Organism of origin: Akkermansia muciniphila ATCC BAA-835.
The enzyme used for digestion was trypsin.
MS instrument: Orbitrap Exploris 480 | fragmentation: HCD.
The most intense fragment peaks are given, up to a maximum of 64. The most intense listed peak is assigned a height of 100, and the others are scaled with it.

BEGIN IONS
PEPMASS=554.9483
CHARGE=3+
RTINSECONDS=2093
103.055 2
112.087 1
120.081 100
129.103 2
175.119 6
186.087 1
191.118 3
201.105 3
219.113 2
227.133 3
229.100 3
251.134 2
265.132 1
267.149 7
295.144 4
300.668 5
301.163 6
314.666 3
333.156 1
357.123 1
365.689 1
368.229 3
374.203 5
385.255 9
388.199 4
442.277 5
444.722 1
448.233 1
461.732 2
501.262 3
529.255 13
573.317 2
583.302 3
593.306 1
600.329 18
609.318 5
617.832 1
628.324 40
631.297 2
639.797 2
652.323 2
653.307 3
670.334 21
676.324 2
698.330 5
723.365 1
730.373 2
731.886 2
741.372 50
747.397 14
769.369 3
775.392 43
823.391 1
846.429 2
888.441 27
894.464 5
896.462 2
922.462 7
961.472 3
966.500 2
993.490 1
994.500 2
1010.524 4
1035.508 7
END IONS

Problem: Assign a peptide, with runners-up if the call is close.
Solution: GSRPMVFFAN(-nh3)MGPLR (prob. 0.90)

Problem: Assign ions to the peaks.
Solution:
* 175.119 = y1+
* 385.255 = y3+
* 442.277 = y4+
* 573.317 = y5+
* 670.334 = y6+
* 741.372 = y7+
* 888.441 = y8+
* 444.722 = y8++
* 1035.508 = y9+
* 301.163 = b3+
* 529.255 = b5+
* 265.132 = b5++
* 628.324 = b6+
* 314.666 = b6++
* 775.392 = b7+
* 388.199 = b7++
* 922.462 = b8+
* 461.732 = b8++
* 993.490 = b9+
* 639.797 = b12++
* 368.229 = y3-NH3+
* 653.307 = y6-NH3+
* 501.262 = a5+
* 600.329 = a6+
* 747.397 = a7+
* 894.464 = a8+
* 191.118 = FA-CO internal
* 201.105 = PM-CO internal
* 219.113 = FA internal
* 229.100 = PM internal
* 267.149 = FF-CO internal
* 295.144 = FF internal
* 357.123 = AN(-nh3)MG internal
* 112.087 = immonium R-NH3
* 120.081 = immonium F

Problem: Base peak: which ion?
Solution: The identity of the m/z 120.081 peak is immonium F: the immonium ion of phenylalanine.

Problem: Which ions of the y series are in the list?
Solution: y1, y3, y4, y5, y6, y7, y8 and y9.

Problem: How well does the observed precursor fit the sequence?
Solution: Using the theoretical m/z of 554.9463, one obtains an error of +3.6 ppm.

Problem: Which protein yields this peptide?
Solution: Methylmalonyl-CoA mutase (Amuc_1984, B2UNS9), residues 556 to 570.